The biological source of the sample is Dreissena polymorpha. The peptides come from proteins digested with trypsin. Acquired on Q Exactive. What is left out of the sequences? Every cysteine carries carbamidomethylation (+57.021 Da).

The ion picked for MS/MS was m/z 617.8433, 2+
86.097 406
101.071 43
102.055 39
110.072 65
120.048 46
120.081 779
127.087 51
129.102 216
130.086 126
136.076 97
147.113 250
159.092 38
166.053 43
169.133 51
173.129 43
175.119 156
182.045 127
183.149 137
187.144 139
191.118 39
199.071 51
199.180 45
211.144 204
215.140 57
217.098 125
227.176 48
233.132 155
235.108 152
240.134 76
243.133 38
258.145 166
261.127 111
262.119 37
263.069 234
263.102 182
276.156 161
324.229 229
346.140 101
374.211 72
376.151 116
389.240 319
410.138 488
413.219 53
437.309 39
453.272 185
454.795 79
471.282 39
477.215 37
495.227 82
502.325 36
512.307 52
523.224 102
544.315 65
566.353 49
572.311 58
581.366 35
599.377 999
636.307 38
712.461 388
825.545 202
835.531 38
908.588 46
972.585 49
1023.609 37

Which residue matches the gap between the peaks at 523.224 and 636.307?
For a gap of 113.083, the match is leucine or isoleucine (L/I), with residue mass 113.084.

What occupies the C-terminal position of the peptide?
Lysine (K)

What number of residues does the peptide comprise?
It has 10 residues.

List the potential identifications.
#1 FDM(ox)IIPILEK, almost certain, 99%

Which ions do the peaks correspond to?
y(1) +K 147.11 | y(2) +E 276.16 | y(3) +L 389.24 | y(4) +I 502.33 | y(5) +P 599.38 | y(6) +I 712.46 | y(7) +I 825.55 | y(8) +M(ox) 972.59 | b(2) +FD 263.10 | b(3) +M(ox) 410.14 | b(4) +I 523.22 | b(5) +I 636.31 | y(1)-H2O 129.10 | y(1)-NH3 130.09 | y(2)-H2O 258.15 | y(5)-H2O 581.37 | y(8)-CH4SO 908.59 | y(9)-CH4SO 1023.61 | b(3)-CH4SO 346.14 | b(5)-CH4SO 572.31 | a(2) 235.11 | a(4) 495.23 | IP-CO internal 183.15 | II-CO internal 199.18 | IP internal 211.14 | LE-CO internal 215.14 | II internal 227.18 | M(ox)I-CO internal 233.13 | LE internal 243.13 | M(ox)I internal 261.13 | DM(ox) internal 263.07 | IIP internal 324.23 | M(ox)II internal 374.21 | DM(ox)I internal 376.15 | IIPI internal 437.31 | PILE internal 453.27 | imm. L/I 86.10 | imm. E 102.06 | imm. F 120.08

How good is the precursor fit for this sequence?
Referenced to the computed m/z of 617.8412, the error is +3.4 ppm.

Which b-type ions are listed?
b2, b3, b4 and b5.

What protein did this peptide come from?
Protein kinase domain-containing protein (DPMN_108067, A0A9D4K8C6), residues 436 to 445.

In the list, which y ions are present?
y1, y2, y3, y4, y5, y6, y7 and y8.